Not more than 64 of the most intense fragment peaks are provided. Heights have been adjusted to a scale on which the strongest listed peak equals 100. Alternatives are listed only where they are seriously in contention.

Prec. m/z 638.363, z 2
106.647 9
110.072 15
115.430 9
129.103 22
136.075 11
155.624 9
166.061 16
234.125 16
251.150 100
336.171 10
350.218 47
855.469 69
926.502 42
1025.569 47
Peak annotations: 855.47 (y8); 926.50 (y9); 1025.57 (y10); 251.15 (b2); 350.22 (b3); 110.07 (immonium H)
Top candidate: LHVAPISGTPQR
Confidence in the match: 0.90
Other possibilities: none
Mods: none | Molecular formula: C56H94N18O16 | Theoretical neutral mass: 1274.7095 Da | Residues whose order the peaks leave open: L1-H2, P5-R12

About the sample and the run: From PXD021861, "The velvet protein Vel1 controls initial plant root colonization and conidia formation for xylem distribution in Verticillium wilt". Species of origin: Verticillium dahliae JR2. Recorded for this sample: strain: JR2; material: mycelium; medium: potato dextrose medium; time: 72 h growth; extract: GFP-Trap affinity pull-down. The proteins underwent trypsin digestion. Tandem mass spectra were obtained on Q Exactive HF. The software merged each recognised isotope cluster into one peak at charge 1.